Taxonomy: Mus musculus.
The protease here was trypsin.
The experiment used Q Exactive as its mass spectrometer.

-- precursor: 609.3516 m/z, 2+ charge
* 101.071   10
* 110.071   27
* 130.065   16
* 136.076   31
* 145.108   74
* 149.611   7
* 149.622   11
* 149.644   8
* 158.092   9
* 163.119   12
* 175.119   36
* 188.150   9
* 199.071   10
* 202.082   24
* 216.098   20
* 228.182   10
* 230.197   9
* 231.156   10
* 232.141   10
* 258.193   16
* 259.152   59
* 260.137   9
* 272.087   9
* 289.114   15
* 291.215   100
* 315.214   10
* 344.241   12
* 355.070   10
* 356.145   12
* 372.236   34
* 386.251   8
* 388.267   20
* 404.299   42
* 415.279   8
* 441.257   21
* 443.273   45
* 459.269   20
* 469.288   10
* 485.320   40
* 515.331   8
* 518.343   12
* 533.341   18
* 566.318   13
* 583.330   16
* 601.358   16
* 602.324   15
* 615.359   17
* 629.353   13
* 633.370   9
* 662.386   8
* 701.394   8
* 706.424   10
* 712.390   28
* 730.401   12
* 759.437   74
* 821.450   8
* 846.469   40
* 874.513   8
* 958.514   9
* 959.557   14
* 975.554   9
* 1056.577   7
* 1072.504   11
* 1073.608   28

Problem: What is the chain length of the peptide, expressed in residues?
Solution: Residues: 8.

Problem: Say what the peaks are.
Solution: cleaved tag = 145.108; a1 = 231.156; b1 = 259.152; y1 = 291.215; a2 = 344.241; internal PEE = 356.145; b2 = 372.236; y2 = 404.299; b3-18 = 441.257; b3 = 459.269; y3-18 = 515.331; y3 = 533.341; y4 = 662.386; y5 = 759.437; y6 = 846.469; y7 = 959.557

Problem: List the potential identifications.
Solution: (itraq4)-NISPEELK(itraq4)
Chance of being right: 95%
Also possible: n/a

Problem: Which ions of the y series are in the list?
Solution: y1, y2, y3, y4, y5, y6 and y7.

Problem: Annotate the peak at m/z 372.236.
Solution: Ion b2 is the peak at m/z 372.236: the first 2 residues (NI), charge 1+.